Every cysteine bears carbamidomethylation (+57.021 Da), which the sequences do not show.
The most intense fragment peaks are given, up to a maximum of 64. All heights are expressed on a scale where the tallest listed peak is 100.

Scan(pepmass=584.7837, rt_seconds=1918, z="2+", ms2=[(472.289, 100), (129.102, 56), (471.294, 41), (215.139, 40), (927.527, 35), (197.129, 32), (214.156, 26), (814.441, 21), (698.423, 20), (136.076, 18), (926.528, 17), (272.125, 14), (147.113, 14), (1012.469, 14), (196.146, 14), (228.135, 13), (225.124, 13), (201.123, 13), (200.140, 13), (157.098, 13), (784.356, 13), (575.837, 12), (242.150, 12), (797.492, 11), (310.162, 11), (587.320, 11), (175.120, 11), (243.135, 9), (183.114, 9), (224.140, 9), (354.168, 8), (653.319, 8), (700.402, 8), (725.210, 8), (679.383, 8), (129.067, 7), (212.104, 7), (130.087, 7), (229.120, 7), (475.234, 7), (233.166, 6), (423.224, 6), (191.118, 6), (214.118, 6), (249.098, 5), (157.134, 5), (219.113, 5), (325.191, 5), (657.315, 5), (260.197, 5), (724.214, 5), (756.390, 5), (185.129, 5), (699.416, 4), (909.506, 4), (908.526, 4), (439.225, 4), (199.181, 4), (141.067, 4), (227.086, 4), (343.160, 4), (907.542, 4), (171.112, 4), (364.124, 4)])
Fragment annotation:
ion	m/z
y1	147.113
y3	423.224
y5	653.319
y6	784.356
y8	1012.469
b2	157.098
b3	272.125
y1-NH3	130.087
a2	129.102
Suggested sequence: GVDLMTEFEK - very high, 99%
Mods: none; Elemental formula: C51H81N11O18S; Monoisotopic mass: 1167.5482 Da; Mass error: +4.0 ppm; Share of listed intensity explained: 18%; Observed mass: 1167.553 Da; Residues the ladder does not order: G1-V2, T6-E7, F8-E9

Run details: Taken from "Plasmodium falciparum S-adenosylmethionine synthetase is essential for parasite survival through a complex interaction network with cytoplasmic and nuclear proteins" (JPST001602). Sample conditions: organism: Plasmodium falciparum; strain: NF54; extract: streptavidin pull-down of biotinylated proteins; method: nanoLC-MS/MS Orbitrap Exploris 480 DDA positive mode. The protease here was trypsin. The experiment used HCD for fragmentation.